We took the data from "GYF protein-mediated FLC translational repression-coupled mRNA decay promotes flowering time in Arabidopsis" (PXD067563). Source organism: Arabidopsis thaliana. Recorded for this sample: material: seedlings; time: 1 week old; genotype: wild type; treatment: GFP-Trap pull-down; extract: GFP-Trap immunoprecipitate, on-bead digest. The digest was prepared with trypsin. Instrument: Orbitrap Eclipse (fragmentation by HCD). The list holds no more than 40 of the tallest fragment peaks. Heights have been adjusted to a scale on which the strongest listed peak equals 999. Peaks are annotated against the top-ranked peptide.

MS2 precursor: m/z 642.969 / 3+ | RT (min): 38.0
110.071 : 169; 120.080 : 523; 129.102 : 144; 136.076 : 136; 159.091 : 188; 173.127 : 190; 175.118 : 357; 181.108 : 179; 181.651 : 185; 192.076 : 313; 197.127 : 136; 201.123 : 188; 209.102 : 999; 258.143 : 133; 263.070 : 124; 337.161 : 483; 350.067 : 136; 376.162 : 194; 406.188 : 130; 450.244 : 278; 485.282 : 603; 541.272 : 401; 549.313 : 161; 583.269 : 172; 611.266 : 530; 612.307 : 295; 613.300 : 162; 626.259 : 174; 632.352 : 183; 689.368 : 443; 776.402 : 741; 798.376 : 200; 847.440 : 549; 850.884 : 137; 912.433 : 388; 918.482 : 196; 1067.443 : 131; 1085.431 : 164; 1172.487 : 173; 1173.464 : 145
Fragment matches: 541.272 [y4] | 612.307 [y5] | 912.433 [y7] | 209.102 [b2] | 337.161 [b3] | 450.244 [b4] | 549.313 [b5] | 129.102 [y1-18] | 258.143 [y2-17] | 181.108 [a2] | 110.071 [Imm-H] | 136.076 [Imm-Y] | 159.091 [Imm-W]
Plausible peptides:
- AHQLVMDGYNWAHEQK, 0.55
- AHQLVM(ox)DGFNWAHEQK, 0.35
Another sequence also explains some of the peaks.